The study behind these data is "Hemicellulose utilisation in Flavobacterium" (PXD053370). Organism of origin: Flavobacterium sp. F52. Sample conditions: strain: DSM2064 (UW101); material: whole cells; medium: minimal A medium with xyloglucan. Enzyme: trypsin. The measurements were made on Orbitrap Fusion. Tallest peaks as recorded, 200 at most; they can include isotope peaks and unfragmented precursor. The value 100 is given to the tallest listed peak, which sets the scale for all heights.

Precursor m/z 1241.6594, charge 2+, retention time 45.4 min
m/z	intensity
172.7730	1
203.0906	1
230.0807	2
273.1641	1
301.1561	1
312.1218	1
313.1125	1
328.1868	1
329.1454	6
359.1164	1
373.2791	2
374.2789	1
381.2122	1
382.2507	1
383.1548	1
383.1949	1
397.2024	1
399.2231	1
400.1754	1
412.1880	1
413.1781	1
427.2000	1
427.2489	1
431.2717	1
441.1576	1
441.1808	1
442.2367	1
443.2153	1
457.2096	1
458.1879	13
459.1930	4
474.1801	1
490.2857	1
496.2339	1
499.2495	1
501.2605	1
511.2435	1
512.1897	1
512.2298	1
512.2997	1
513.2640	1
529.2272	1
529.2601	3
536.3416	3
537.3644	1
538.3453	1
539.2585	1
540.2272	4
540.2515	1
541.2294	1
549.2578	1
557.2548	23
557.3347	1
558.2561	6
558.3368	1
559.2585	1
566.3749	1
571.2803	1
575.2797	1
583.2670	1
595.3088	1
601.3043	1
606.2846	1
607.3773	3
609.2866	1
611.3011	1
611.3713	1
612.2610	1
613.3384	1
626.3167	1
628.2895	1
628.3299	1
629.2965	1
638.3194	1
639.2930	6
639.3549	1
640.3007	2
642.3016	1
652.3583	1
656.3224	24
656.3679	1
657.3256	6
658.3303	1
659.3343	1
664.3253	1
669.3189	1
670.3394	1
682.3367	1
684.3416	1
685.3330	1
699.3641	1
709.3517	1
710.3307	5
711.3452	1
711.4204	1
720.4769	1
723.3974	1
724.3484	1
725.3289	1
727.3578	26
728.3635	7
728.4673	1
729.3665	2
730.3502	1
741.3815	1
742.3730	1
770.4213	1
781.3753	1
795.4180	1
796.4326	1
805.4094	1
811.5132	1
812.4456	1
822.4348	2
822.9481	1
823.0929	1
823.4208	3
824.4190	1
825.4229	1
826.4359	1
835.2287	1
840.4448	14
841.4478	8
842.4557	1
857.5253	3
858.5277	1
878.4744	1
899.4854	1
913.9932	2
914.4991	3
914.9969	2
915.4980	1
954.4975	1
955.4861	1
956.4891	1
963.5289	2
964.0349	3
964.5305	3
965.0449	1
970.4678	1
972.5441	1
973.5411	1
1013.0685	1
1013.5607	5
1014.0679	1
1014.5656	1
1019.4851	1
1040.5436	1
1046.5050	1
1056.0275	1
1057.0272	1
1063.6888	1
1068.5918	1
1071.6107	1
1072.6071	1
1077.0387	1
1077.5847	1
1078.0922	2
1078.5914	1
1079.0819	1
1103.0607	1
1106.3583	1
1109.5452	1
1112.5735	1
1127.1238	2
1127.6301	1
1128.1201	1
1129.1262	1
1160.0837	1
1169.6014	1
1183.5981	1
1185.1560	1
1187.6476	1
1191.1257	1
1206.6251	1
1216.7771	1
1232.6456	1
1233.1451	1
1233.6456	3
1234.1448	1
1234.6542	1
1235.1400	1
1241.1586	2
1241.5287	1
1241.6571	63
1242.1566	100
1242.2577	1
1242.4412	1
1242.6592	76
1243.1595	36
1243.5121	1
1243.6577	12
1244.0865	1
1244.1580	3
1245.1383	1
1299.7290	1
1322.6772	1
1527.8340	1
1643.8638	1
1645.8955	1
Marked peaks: {"373.2791": "y3 +LLK", "536.3416": "y4 +Y", "607.3773": "y5 +A", "857.5253": "y7 +HL", "972.5441": "y8 +D", "1071.6107": "y9 +V", "1299.7290": "y11 +LD", "1527.8340": "y13 +DL", "878.4744": "y15++ +IN[Deamidated]", "913.9932": "y16++ +A", "963.5289": "y17++ +V", "1013.0685": "y18++ +V", "1077.5847": "y19++ +E", "1127.1238": "y20++ +V", "230.0807": "b2 +DN", "329.1454": "b3 +V", "458.1879": "b4 +E", "557.2548": "b5 +V", "656.3224": "b6 +V", "727.3578": "b7 +A", "840.4448": "b8 +I", "955.4861": "b9 +N[Deamidated]", "1183.5981": "b11 +DL", "1169.6014": "y10-NH3", "1068.5918": "y19-H2O++", "312.1218": "b3-NH3", "441.1576": "b4-NH3", "540.2272": "b5-NH3", "638.3194": "b6-H2O", "639.2930": "b6-NH3", "709.3517": "b7-H2O", "710.3307": "b7-NH3", "822.4348": "b8-H2O", "823.4208": "b8-NH3", "1046.5050": "b19-H2O++", "1103.0607": "b20-H2O++", "1160.0837": "b21-NH3++", "301.1561": "a3", "529.2601": "a5", "628.3299": "a6", "699.3641": "a7", "812.4456": "a8", "1232.6456": "prec-H2O++", "1241.6571": "prec++", "328.1868": "internal-VEV", "399.2231": "internal-EVVA", "443.2153": "internal-LDVD", "374.2789": "y3 isotope", "459.1930": "b4 isotope", "541.2294": "b5-NH3 isotope", "558.2561": "b5 isotope", "559.2585": "b5 2nd isotope", "640.3007": "b6-NH3 isotope", "657.3256": "b6 isotope", "658.3303": "b6 2nd isotope", "728.3635": "b7 isotope", "729.3665": "b7 2nd isotope", "824.4190": "b8-NH3 isotope", "825.4229": "b8-NH3 2nd isotope", "841.4478": "b8 isotope", "842.4557": "b8 2nd isotope", "858.5277": "y7 isotope", "914.4991": "y16++ isotope", "914.9969": "y16++ 2nd isotope", "915.4980": "y16++ 3rd isotope", "956.4891": "b9 isotope", "964.0349": "y17++ isotope", "964.5305": "y17++ 2nd isotope", "1072.6071": "y9 isotope", "1078.0922": "y19++ isotope", "1078.5914": "y19++ 2nd isotope", "1127.6301": "y20++ isotope", "1233.1451": "prec-H2O++ isotope", "1242.1566": "prec++ isotope", "1242.6592": "prec++ 2nd isotope", "1243.1595": "prec++ 3rd isotope"}
Matches:
#1 DNVEVVAIN[Deamidated]DLLDVDHLAYLLK, 90%
Molecular formula: C112H180N26O37; Calculated monoisotopic mass: 2481.3003 Da; Error: +1.6 ppm; Cleavages seen: 15 of 21; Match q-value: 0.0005; Source protein: Glyceraldehyde-3-phosphate dehydrogenase (gapA, A0A1G5HCQ8); Observed mass: 2481.304 Da; Order not shown by the fragments: D1-N2, D10-L11, L12-D13, H16-L17, L20-K22